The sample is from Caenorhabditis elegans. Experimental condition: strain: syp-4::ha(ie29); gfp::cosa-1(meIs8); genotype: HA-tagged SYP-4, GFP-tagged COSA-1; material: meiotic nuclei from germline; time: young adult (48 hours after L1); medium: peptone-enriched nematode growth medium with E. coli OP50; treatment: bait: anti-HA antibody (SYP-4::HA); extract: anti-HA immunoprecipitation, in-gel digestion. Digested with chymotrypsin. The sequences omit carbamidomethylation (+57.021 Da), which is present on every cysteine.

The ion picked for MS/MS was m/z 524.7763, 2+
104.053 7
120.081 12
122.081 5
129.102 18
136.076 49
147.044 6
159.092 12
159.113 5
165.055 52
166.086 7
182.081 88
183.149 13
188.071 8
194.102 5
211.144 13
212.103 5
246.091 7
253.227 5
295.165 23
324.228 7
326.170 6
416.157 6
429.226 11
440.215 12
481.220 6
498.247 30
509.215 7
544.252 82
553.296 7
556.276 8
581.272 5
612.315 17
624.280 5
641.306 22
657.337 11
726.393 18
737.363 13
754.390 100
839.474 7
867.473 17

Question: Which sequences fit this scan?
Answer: KWNDPLLY 0.99

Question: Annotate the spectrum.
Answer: 136.076: immonium Y, 159.092: immonium W, 182.081: y1, 183.149: int PL-CO, 211.144: int PL, 295.165: y2, 324.228: int PLL, 326.170: int DPL, 416.157: int WND, 429.226: b3, 440.215: int NDPL, 544.252: b4, 624.280: b5-NH3, 641.306: b5, 726.393: a6, 737.363: b6-NH3, 754.390: b6, 839.474: a7, 867.473: b7